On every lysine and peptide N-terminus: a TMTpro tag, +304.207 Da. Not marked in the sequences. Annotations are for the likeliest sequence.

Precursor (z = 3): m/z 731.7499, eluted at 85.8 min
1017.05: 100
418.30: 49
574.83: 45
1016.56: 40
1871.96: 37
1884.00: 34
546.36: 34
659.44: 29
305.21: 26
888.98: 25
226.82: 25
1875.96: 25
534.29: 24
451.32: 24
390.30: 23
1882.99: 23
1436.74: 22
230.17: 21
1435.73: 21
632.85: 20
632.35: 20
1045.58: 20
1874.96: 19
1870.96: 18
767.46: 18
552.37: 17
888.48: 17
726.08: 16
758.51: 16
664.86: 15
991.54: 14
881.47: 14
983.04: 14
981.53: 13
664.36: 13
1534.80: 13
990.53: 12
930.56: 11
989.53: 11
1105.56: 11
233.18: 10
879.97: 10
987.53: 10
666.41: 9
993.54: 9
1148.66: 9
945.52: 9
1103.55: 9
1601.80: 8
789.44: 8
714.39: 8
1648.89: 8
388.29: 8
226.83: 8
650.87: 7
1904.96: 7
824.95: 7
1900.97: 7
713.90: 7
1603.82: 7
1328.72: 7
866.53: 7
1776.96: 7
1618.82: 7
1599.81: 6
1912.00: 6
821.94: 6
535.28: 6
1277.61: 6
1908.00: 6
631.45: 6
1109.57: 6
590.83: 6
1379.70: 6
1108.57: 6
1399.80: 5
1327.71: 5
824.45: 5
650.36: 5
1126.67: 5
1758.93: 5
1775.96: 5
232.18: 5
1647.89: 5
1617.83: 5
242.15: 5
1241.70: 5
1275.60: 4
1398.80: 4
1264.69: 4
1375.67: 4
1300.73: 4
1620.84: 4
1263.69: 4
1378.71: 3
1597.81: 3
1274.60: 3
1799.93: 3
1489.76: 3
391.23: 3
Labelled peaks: no assignments
Likeliest peptide: not identified
Neutral mass: 2192.228 Da

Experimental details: Proteins were digested with trypsin. Which instrument? Orbitrap Fusion Lumos.